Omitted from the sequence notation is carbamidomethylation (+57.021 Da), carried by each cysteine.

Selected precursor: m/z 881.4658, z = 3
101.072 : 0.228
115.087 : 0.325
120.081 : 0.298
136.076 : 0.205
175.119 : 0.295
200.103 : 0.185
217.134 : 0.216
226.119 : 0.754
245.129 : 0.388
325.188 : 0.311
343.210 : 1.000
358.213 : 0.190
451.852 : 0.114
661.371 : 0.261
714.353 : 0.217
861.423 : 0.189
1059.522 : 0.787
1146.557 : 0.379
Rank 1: PFIFGVGAAQAPQVLSPTFGAQDPAR - 0.90
Mods: none
Formula: C122H184N32O34
Theoretical neutral mass: 2641.3653 Da
Error: +3.9 ppm
Backbone bonds with an ion: 9 of 25
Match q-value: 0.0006
From protein: Secernin-2 (SCRN2, F7BCV1)
Location: 326-351
Taxon: Equus caballus
Observed mass: 2641.376 Da
Residues whose order the peaks leave open: P1-F2, F4-V6, G7-L15, P17-T18, G20-D23, P24-A25
Fragment annotation: 343.210: y3, 1059.522: y10, 226.119: int PQ, 245.129: b2, 1146.557: y11, 325.188: int PQV, 120.081: F immonium, 175.119: y1, 661.371: b6, 101.072: Q immonium, 714.353: y7, 217.134: a2, 358.213: b3, 861.423: y8, 200.103: int AQ

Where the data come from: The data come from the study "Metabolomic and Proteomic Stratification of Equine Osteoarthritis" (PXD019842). Organism of origin: Equus caballus. The sample: material: synovial fluid; extract: ProteoMiner depleted. The digestion used trypsin. Instrument: Q Exactive.